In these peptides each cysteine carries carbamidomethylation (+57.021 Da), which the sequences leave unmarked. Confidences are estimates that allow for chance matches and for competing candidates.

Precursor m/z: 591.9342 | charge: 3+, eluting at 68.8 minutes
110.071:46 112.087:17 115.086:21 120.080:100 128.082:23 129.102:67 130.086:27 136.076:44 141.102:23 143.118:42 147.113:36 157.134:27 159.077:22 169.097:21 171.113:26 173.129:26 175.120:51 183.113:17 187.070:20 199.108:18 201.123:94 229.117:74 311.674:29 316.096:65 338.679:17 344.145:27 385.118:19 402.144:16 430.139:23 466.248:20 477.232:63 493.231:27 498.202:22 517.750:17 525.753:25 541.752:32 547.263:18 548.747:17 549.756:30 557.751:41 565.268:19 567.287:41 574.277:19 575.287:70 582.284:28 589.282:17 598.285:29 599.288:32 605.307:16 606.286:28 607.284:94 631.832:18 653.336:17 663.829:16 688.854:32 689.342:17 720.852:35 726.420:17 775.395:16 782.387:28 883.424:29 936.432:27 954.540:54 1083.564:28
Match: EGM[Oxidation]NIVEAM[Dioxidation]ERFGSR [probable]
PTMs: oxidation on M3 and dioxidation on M9
Formula: C71H116N22O27S2
Theoretical neutral mass: 1772.7822 Da
Precursor error: -0.8 ppm
Explained intensity: 30%
Bond coverage: 9 of 14
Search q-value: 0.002
Order not fixed by the main ion series: E1-G2, A8-E10, F12-S14
Fragment annotation: immonium F at 120.08, y10++ at 607.28, b3-H2O at 316.10, y1 at 175.12, y9++ at 557.75, y12++ at 720.85, y5++ at 311.67, y10-H2O++ at 598.29, y8++ at 493.23, b4-H2O at 430.14, a2 at 159.08, b2 at 187.07, y4 at 466.25, immonium R-NH3 at 112.09, y9-H2O++ at 548.75, y5-NH3 at 605.31, y11++ at 663.83

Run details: Species in the dataset: Homo sapiens and Mus musculus. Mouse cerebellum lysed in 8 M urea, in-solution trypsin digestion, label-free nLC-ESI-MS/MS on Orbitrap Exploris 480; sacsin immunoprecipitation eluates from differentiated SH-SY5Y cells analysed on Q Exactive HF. The sample: strain: C57BL/6; material: cerebellum; genotype: wild type; extract: whole tissue lysate (8 M urea); method: Orbitrap Exploris 480. The protease used was trypsin. Acquired with HCD fragmentation.